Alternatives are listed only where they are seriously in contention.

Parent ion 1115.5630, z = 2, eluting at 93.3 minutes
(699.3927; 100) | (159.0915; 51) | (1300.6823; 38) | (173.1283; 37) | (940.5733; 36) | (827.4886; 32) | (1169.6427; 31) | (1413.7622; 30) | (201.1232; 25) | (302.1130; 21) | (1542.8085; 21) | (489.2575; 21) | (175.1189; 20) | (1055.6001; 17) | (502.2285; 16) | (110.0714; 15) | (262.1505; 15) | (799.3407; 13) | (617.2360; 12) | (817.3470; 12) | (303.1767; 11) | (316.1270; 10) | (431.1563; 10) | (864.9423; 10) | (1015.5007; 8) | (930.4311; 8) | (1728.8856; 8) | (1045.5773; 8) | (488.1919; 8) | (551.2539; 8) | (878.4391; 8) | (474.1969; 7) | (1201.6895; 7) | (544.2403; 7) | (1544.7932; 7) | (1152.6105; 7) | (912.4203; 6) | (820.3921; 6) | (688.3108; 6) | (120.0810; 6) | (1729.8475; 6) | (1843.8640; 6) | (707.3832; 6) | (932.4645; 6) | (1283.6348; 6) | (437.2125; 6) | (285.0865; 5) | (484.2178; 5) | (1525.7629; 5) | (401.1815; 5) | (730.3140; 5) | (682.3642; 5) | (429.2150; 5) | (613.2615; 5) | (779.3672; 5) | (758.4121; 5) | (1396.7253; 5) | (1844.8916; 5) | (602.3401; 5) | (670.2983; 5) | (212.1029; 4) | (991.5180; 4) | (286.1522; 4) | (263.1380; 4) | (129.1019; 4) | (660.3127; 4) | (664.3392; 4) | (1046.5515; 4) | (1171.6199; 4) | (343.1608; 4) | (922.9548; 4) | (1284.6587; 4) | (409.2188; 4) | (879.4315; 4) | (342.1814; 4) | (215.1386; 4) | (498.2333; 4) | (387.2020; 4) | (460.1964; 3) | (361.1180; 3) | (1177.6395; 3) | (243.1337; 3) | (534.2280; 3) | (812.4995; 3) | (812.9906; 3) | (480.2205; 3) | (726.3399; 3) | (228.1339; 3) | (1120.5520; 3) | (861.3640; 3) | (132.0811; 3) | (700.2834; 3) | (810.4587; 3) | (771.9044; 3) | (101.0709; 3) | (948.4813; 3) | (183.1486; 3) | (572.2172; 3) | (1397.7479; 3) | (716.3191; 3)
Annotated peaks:
175.1189: y1
303.1767: y2
489.2575: y3
602.3401: y4
699.3927: y5
827.4886: y6
940.5733: y7
1055.6001: y8
1169.6427: y9
1300.6823: y10
1413.7622: y11
707.3832: y11++
1542.8085: y12
771.9044: y12++
1728.8856: y13
864.9423: y13++
1015.5007: y15++
201.1232: b2
387.2020: b3
502.2285: b4
688.3108: b5
817.3470: b6
930.4311: b7
286.1522: y2-NH3
682.3642: y5-NH3
810.4587: y6-NH3
1152.6105: y9-NH3
484.2178: b4-H2O
670.2983: b5-H2O
799.3407: b6-H2O
912.4203: b7-H2O
173.1283: a2
660.3127: a5
215.1386: EL-CO internal
243.1337: EL internal
302.1130: WD internal
316.1270: WE internal
343.1608: NDI internal
361.1180: MND internal
401.1815: VWD internal
429.2150: WEL internal
431.1563: DWE internal
488.1919: WDW internal
544.2403: DWEL internal
617.2360: WDWE internal
101.0709: Q immonium
159.0915: W immonium
Best hit: TVWDWELMNDIKPIWQR
Assignment confidence: confident, 99%
PTMs: none | Elemental formula: C104H152N26O27S | Calculated monoisotopic mass: 2229.1041 Da | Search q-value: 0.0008 | Protein match: Endoplasmin (HSP90B1, P14625) | Residues: 329-345 | Precursor neutral mass: 2229.111 Da | Order not fixed by the main ion series: T1-V2

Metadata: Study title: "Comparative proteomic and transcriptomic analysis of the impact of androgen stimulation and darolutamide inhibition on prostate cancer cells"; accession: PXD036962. The sample originates from Homo sapiens. The sample: strain: VCaP; material: prostate cancer cell line. The proteins had been digested by trypsin. The measurements used Q Exactive Plus as the mass spectrometer and HCD for fragmentation.